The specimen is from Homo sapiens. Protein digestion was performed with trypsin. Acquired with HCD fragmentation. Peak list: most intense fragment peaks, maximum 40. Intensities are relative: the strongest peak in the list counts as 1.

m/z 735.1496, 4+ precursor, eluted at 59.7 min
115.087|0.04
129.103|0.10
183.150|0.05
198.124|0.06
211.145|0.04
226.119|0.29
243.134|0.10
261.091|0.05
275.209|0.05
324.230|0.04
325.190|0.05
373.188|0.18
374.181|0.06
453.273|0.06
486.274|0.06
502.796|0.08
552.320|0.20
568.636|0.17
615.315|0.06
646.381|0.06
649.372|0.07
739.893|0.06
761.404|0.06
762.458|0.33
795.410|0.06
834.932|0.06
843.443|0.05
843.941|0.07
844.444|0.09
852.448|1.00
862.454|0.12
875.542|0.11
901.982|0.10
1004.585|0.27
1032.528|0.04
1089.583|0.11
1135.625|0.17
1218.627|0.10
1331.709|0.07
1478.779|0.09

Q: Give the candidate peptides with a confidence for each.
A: KYFLPIIEMVPQFLENLTDEELKK (99%)

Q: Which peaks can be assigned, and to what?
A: 129.103 is y1-H2O, 183.150 is internal-LP-CO, 198.124 is internal-PQ-CO, 211.145 is internal-LP, 226.119 is internal-PQ, 243.134 is internal-IE, 261.091 is internal-EM, 275.209 is y2, 324.230 is internal-LPI, 325.190 is b5++, 373.188 is internal-PQF, 453.273 is internal-PIIE, 486.274 is internal-PQFL, 502.796 is b8++, 552.320 is b4, 568.636 is y14+++, 615.315 is internal-PQFLE, 646.381 is y5, 649.372 is b5, 739.893 is y12++, 761.404 is y6, 762.458 is b6, 843.443 is y14-H2O++, 843.941 is y14-NH3++, 844.444 is y7-H2O, 852.448 is y14++, 862.454 is y7, 875.542 is b7, 901.982 is y15++, 1004.585 is b8, 1089.583 is y9, 1135.625 is b9, 1218.627 is y10, 1331.709 is y11, 1478.779 is y12

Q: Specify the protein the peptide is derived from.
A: Ubiquitin carboxyl-terminal hydrolase 9X (USP9X, Q93008), residues 273 to 296.

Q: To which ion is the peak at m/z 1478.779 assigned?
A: Ion y12 is the peak at m/z 1478.779: the last 12 residues (FLENLTDEELKK), charge 1+.

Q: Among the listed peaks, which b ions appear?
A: b4, b5, b6, b7, b8 and b9.